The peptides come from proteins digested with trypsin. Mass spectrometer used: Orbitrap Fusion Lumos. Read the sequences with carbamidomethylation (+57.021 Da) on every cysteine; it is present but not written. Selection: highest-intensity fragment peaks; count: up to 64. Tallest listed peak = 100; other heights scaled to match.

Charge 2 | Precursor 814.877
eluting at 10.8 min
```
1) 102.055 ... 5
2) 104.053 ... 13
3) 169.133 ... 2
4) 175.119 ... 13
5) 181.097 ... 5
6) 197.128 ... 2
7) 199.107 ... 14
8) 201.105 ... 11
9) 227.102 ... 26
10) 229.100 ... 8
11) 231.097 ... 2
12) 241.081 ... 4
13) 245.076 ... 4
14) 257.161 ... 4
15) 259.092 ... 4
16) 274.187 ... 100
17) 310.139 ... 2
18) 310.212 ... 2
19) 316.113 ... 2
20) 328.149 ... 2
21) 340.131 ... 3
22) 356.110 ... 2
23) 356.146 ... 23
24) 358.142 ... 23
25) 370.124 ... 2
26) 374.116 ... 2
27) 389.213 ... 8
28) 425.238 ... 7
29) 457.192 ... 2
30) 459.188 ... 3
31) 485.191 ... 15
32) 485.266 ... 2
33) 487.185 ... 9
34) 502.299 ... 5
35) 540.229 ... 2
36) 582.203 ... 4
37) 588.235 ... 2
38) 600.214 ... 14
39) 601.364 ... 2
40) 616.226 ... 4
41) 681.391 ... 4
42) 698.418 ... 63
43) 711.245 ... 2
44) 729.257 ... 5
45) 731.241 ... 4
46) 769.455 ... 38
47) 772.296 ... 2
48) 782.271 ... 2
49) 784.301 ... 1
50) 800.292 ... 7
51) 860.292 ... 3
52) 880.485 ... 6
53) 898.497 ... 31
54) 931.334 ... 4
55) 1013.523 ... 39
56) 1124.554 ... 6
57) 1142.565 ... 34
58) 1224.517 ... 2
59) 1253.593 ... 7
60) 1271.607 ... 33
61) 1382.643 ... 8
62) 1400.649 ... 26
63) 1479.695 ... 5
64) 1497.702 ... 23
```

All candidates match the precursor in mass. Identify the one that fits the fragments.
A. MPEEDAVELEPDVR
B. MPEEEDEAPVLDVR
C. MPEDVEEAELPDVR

Option B. Matched ions (b and y): 10 for A, 19 for B and 8 for C.

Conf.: very high, 99%
Ions assigned: {"274.187": "y2", "698.418": "y6", "1013.523": "y9", "769.455": "y7", "1142.565": "y10", "1271.607": "y11", "898.497": "y8", "1400.649": "y12", "227.102": "PE internal", "1497.702": "y13", "358.142": "b3", "356.146": "PEE internal", "199.107": "PE-28 internal", "600.214": "PEEED internal", "175.119": "y1", "104.053": "immonium M", "201.105": "a2", "487.185": "b4", "229.100": "b2", "1382.643": "y12-18", "389.213": "y3", "1253.593": "y11-18", "425.238": "PVLD internal", "1124.554": "y10-18", "880.485": "y8-18", "1479.695": "y13-18", "729.257": "PEEEDE internal", "502.299": "y4", "102.055": "immonium E", "616.226": "b5", "241.081": "EE-18 internal", "259.092": "EE internal", "245.076": "ED internal", "931.334": "b8", "257.161": "y2-17", "681.391": "y6-17", "860.292": "b7", "340.131": "b3-18", "459.188": "a4", "374.116": "EED internal", "601.364": "y5", "169.133": "PV-28 internal", "231.097": "EE-28 internal", "197.128": "PV internal", "316.113": "DEA internal", "356.110": "EED-18 internal", "485.266": "y4-17", "310.212": "PVL internal", "588.235": "a5"}